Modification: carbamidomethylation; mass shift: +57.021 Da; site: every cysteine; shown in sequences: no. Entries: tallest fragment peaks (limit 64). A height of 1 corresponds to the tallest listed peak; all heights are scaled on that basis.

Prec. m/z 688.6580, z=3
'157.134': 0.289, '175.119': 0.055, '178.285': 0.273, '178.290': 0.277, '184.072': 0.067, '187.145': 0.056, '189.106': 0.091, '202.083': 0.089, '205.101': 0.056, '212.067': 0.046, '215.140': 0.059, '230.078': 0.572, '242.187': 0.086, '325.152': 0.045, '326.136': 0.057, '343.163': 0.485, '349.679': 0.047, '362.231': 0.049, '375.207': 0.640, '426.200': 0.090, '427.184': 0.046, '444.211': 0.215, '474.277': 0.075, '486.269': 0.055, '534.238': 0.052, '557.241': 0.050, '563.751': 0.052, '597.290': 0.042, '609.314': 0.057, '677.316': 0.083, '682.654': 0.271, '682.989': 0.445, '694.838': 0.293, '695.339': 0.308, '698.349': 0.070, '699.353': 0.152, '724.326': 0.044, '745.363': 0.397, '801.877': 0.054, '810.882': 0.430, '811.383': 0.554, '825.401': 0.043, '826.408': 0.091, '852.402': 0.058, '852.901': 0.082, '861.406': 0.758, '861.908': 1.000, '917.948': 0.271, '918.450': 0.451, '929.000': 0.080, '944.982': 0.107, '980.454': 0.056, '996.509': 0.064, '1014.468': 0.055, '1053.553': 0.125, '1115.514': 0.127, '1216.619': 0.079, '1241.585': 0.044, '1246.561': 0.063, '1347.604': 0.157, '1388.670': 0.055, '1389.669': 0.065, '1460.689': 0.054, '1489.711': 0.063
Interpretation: NDLTMTGDYSNQHIVPMK
Confidence in the match: possible
Alternative assignments: NDLTMTGDYSNQHLVPMK, possible
Mass alone cannot separate the I and L versions.
Observed mass: 2062.952 Da
Annotation (best match): 375.207 -> y3 | 474.277 -> y4 | 1053.553 -> y9 | 1216.619 -> y10 | 1388.670 -> y12 | 694.838 -> y12^2+ | 1489.711 -> y13 | 745.363 -> y13^2+ | 810.882 -> y14^2+ | 861.406 -> y15^2+ | 917.948 -> y16^2+ | 230.078 -> b2 | 343.163 -> b3 | 444.211 -> b4 | 801.877 -> y14-18^2+ | 852.402 -> y15-18^2+ | 852.901 -> y15-17^2+ | 212.067 -> b2-18 | 325.152 -> b3-18 | 326.136 -> b3-17 | 426.200 -> b4-18 | 427.184 -> b4-17 | 557.241 -> b5-18 | 202.083 -> a2 | 682.654 -> precursor-18^3+ | 682.989 -> precursor-17^3+ | 187.145 -> int. LT-28 | 215.140 -> int. LT | 695.339 -> y12^2+ M+1 | 811.383 -> y14^2+ M+1 | 861.908 -> y15^2+ M+1 | 918.450 -> y16^2+ M+1 | 1389.669 -> y12 M+1

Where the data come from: The sample was obtained from Escherichia coli. The sample: fraction: peptide SEC fraction 9. Digestion protease: trypsin. Tandem mass spectra were obtained on Orbitrap Fusion Lumos by means of HCD fragmentation.